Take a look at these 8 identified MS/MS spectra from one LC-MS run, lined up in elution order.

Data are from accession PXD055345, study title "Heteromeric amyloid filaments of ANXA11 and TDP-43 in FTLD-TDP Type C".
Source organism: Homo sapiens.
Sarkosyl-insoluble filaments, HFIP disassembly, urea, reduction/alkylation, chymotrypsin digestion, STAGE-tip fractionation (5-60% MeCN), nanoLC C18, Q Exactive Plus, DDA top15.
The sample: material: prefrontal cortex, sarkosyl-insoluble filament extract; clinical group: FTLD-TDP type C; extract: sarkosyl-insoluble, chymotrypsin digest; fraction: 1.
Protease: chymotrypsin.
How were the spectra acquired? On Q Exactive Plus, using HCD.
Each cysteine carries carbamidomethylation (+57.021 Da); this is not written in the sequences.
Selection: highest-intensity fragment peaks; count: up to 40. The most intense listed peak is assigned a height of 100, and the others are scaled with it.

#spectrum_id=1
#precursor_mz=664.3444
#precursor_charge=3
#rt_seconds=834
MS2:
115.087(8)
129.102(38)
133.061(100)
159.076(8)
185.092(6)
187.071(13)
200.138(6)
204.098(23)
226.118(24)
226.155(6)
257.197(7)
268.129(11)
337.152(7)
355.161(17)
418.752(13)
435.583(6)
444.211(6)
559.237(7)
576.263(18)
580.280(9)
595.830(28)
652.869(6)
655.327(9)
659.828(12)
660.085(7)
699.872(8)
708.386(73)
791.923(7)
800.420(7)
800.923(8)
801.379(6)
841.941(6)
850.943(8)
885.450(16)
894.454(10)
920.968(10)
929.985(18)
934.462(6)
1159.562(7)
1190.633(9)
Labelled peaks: 129.10 [b2^2+]; 133.06 [y1]; 159.08 [int(SA)]; 185.09 [int(PS)]; 187.07 [y2-NH3]; 204.10 [y2]; 226.12 [int(PQ)]; 226.16 [int(KP)]; 257.20 [b2]; 337.15 [int(EPQ-H2O)]; 355.16 [int(EPQ)]; 418.75 [b7^2+]; 444.21 [int(PSTSA)]; 559.24 [y6-NH3]; 576.26 [y6]; 595.83 [b10^2+]; 699.87 [b12-NH3^2+]; 708.39 [b12^2+]; 801.38 [y8]; 841.94 [b15-H2O^2+]; 929.99 [b17^2+]
Assignment: KKPKEPQPEQPQPSTSAN - 0.90
PTMs: none
Theoretical neutral mass: 1990.0120 Da
Cleavages seen: 6 of 17
Protein's organism: Homo sapiens

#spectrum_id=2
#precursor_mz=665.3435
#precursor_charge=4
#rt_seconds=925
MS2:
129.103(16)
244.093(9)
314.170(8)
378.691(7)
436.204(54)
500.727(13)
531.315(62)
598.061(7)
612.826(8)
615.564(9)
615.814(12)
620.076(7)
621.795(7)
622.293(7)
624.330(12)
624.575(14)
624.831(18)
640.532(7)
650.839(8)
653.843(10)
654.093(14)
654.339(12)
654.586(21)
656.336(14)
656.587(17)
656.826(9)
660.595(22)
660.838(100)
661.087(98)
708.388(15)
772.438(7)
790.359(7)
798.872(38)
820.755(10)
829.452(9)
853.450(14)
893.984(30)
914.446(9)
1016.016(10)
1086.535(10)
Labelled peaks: 244.09 [int(NE)]; 314.17 [b5^2+]; 378.69 [b6^2+]; 436.20 [b7^2+]; 500.73 [b8^2+]; 531.32 [y9^2+]; 621.80 [b10^2+]; 622.29 [b10^2+ M+1]; 660.60 [precursor-H2O^4+]; 660.84 [precursor-NH3^4+]; 661.09 [precursor-NH3^4+ M+1]; 708.39 [y12^2+]; 772.44 [y13^2+]; 790.36 [b13-NH3^2+]; 798.87 [b13^2+]; 893.98 [y15^2+]; 1016.02 [y17^2+]
Assignment: ARRNEEDENKPQEKRPRAVTAY with an M+1 precursor - 0.90
PTMs: none
Theoretical neutral mass: 2656.3430 Da
Cleavages seen: 7 of 21
Protein's organism: Homo sapiens

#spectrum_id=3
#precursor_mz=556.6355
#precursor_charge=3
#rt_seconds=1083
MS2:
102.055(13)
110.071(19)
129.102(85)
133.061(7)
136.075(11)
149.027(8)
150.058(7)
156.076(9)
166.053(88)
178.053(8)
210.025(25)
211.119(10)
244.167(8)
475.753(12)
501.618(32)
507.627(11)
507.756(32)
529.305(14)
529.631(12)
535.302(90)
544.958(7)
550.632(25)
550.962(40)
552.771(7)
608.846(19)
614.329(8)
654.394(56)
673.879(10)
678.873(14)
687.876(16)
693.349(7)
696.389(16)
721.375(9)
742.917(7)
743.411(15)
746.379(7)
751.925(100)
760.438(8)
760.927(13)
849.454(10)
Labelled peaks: 102.06 [y1-CH4SO]; 136.08 [Y immonium]; 166.05 [y1]; 211.12 [b2-NH3]; 475.75 [y8-CH4SO^2+]; 507.76 [y8^2+]; 535.30 [precursor-CH4SO^3+]; 550.63 [precursor-H2O^3+]; 550.96 [precursor-NH3^3+]; 608.85 [b10^2+]; 654.39 [b6]; 678.87 [b12-H2O^2+]; 687.88 [b12^2+]; 742.92 [b13-H2O^2+]; 743.41 [b13-NH3^2+]; 751.93 [b13^2+]
Assignment: ARVIVDKYRDGTKM(+15.99) - 0.90
PTMs: oxidation on M14
Theoretical neutral mass: 1666.8825 Da
Cleavages seen: 4 of 13
Protein's organism: Homo sapiens

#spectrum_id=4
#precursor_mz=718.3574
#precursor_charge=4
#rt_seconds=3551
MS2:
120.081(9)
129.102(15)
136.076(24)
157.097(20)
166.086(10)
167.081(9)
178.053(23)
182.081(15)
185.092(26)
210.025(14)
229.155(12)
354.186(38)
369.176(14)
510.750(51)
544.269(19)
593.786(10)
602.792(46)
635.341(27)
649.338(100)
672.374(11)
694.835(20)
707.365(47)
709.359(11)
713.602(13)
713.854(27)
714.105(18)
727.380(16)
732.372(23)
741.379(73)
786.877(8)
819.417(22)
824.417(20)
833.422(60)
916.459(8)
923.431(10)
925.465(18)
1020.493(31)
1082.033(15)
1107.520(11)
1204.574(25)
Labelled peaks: 120.08 [F immonium]; 157.10 [int(PS-CO)]; 166.09 [y1]; 167.08 [int(PS-H2O)]; 185.09 [int(PS)]; 354.19 [y5^2+]; 369.18 [int(PSPS)]; 510.75 [y8^2+]; 544.27 [b10^2+]; 593.79 [y10-H2O^2+]; 602.79 [y10^2+]; 649.34 [b12^2+]; 694.84 [y12^2+]; 707.37 [y5]; 713.60 [precursor-H2O^4+]; 713.85 [precursor-NH3^4+]; 714.11 [precursor-NH3^4+ M+1]; 732.37 [b14-H2O^2+]; 741.38 [b14^2+]; 786.88 [y14^2+]; 824.42 [b16-H2O^2+]; 833.42 [b16^2+]; 916.46 [b18-H2O^2+]; 925.47 [b18^2+]; 1020.49 [y8]; 1082.03 [b21^2+]; 1107.52 [y9]; 1204.57 [y10]
Assignment: ERVRMGPSSSPIPSPSPSPTDPKRCF with an M+1 precursor - 0.90
PTMs: only the fixed ones
Theoretical neutral mass: 2868.4011 Da
Cleavages seen: 8 of 25
Protein's organism: Homo sapiens

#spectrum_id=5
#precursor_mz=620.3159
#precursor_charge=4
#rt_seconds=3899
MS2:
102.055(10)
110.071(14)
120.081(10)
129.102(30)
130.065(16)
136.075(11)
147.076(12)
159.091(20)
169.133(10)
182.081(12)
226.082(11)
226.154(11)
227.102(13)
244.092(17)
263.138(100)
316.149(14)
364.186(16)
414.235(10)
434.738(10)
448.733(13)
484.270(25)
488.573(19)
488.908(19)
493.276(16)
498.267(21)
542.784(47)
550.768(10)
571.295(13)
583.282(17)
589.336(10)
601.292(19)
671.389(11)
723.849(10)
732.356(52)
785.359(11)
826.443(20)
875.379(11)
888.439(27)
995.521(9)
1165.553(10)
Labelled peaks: 102.06 [a1]; 110.07 [H immonium]; 120.08 [F immonium]; 159.09 [W immonium]; 226.08 [b2-H2O]; 226.15 [int(PK)]; 227.10 [int(PE)]; 244.09 [b2]; 263.14 [y2]; 364.19 [y3]; 448.73 [b7-H2O^2+]; 488.57 [y12^3+]; 488.91 [y12^3+ M+1]; 498.27 [b8-H2O^2+]; 589.34 [y5]; 723.85 [y12-NH3^2+]; 732.36 [y12^2+]; 995.52 [b8-H2O]
Assignment: ENVKEKWVPEITHHCPKTPF with an M+2 precursor - 0.90
PTMs: only the fixed ones
Theoretical neutral mass: 2475.2369 Da
Cleavages seen: 5 of 19
Protein's organism: Homo sapiens

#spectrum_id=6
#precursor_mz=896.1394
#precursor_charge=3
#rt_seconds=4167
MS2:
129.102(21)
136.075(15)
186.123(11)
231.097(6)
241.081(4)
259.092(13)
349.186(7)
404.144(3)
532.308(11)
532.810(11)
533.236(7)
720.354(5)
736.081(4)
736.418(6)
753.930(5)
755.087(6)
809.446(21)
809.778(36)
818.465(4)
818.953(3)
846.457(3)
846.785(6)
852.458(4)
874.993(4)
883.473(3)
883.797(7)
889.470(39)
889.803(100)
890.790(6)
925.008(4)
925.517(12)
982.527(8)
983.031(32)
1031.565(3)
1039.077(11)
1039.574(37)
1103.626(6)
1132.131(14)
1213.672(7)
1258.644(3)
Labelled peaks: 136.08 [Y immonium]; 186.12 [int(GK)]; 231.10 [a2]; 241.08 [b2-H2O]; 259.09 [b2]; 404.14 [b3-H2O]; 532.81 [y9^2+]; 720.35 [b6]; 753.93 [y13^2+]; 755.09 [y20^3+]; 809.45 [y14-H2O^2+]; 852.46 [y22^3+]; 874.99 [y15^2+]; 889.47 [precursor-H2O^3+]; 889.80 [precursor-NH3^3+]; 925.52 [y16^2+]; 983.03 [y17^2+]; 1039.57 [y18^2+]; 1103.63 [y19^2+]; 1132.13 [y20^2+]; 1213.67 [y21^2+]
Assignment: EEYGKIDTIEIITDRQ(+0.98)SGKKRGF with an M+2 precursor - 0.90
PTMs: deamidation on Q16
Theoretical neutral mass: 2683.3817 Da
Cleavages seen: 10 of 22
Protein's organism: Homo sapiens

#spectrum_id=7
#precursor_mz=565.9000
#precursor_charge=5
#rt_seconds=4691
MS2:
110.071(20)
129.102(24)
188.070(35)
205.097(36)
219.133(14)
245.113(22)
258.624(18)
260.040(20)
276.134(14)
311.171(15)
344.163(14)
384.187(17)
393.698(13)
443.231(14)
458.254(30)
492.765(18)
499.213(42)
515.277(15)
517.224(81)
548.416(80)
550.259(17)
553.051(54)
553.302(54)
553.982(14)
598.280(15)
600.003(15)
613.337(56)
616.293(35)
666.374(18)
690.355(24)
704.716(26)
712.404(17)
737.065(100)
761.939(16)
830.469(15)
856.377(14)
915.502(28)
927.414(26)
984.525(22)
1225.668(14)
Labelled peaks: 110.07 [H immonium]; 205.10 [y1]; 311.17 [int(PVN)]; 458.25 [y7^2+]; 499.21 [b5-H2O]; 515.28 [y8^2+]; 517.22 [b5]; 550.26 [int(PDTVH)]; 553.98 [y14^3+]; 598.28 [b6-H2O]; 613.34 [y10^2+]; 616.29 [b6]; 666.37 [y17^3+]; 690.36 [y5]; 704.72 [y18^3+]; 712.40 [y12^2+]; 737.07 [y19^3+]; 761.94 [y13^2+]; 830.47 [y14^2+]; 915.50 [y7]; 1225.67 [y10]
Assignment: KGEDSVPDTVHHVVVPVNPKTDRLW with an M+1 precursor - 0.99
PTMs: none
Theoretical neutral mass: 2823.4668 Da
Cleavages seen: 12 of 24
Protein's organism: Homo sapiens

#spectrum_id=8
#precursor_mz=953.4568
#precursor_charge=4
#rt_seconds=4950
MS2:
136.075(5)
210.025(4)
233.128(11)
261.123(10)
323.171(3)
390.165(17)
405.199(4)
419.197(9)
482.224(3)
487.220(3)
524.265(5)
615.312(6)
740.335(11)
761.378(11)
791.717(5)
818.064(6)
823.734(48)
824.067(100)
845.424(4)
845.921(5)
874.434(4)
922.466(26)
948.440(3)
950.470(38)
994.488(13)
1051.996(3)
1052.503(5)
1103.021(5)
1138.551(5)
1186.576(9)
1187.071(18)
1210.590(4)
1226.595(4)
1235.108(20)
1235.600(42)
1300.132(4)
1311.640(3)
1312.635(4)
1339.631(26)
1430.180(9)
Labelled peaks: 136.08 [Y immonium]; 233.13 [int(YP-CO)]; 261.12 [int(YP)]; 323.17 [int(PGPA)]; 390.17 [int(PYE)]; 419.20 [b7^2+]; 482.22 [int(PPATD)]; 487.22 [int(PYEP)]; 524.27 [b9^2+]; 615.31 [y19^3+]; 740.34 [b6]; 761.38 [y15^2+]; 823.73 [y26^3+]; 824.07 [y26^3+ M+1]; 845.42 [y17^2+]; 845.92 [y17^2+ M+1]; 922.47 [y19^2+]; 950.47 [b8]; 994.49 [y21^2+]; 1052.00 [y22^2+]; 1052.50 [y22^2+ M+1]; 1186.58 [y25^2+]; 1187.07 [y25^2+ M+1]; 1210.59 [b10]; 1226.60 [y26-NH3^2+]; 1235.11 [y26^2+]; 1235.60 [y26^2+ M+1]; 1311.64 [a11]; 1312.64 [a11 M+1]; 1339.63 [b11]
Assignment: AYREGYPLPYEPPATDGSPGPAPAPTPGPGAGRRDSW with an M+3 precursor - 0.90
PTMs: none
Theoretical neutral mass: 3806.8077 Da
Cleavages seen: 12 of 36
Protein's organism: Homo sapiens